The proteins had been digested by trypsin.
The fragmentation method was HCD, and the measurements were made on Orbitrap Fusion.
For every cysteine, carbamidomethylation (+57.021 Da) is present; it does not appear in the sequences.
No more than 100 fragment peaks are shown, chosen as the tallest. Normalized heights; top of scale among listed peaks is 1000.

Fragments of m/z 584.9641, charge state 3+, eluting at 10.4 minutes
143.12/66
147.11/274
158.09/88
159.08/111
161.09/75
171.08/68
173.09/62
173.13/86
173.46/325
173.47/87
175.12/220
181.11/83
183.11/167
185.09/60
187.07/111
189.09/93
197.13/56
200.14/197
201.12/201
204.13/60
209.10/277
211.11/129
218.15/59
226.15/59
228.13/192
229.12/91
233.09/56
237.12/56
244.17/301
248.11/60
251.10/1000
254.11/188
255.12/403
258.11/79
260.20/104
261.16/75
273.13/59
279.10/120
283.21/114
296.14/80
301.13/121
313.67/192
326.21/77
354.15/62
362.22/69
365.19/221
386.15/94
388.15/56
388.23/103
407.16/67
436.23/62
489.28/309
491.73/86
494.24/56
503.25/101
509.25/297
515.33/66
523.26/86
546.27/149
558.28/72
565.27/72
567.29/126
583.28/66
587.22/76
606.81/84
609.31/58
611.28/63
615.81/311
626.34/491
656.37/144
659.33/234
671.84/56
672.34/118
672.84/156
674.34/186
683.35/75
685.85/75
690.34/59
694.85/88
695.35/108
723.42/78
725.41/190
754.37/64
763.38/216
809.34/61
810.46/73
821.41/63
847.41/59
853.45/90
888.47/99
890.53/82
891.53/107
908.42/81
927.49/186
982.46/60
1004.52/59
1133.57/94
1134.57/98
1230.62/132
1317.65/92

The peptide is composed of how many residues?
Its length is 16 residues.

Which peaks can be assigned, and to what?
175.12 (y1), 388.23 (y3), 489.28 (y4), 626.34 (y5), 313.67 (y5^2+), 725.41 (y6), 888.47 (y7), 1133.57 (y10), 567.29 (y10^2+), 1230.62 (y11), 615.81 (y11^2+), 1317.65 (y12), 659.33 (y12^2+), 694.85 (y13^2+), 763.38 (y14^2+), 509.25 (y14^3+), 228.13 (b2), 365.19 (b3), 436.23 (b4), 523.26 (b5), 158.09 (y1-NH3), 609.31 (y5-NH3), 558.28 (y10-H2O^2+), 606.81 (y11-H2O^2+), 685.85 (y13-H2O^2+), 754.37 (y14-H2O^2+), 211.11 (b2-NH3), 847.41 (b9-H2O), 200.14 (a2), 296.14 (internal HAS), 695.35 (y13^2+ isotope), 1134.57 (y10 isotope)

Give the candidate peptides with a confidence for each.
VQHASPSGTYVHTVNR
Certainty: secure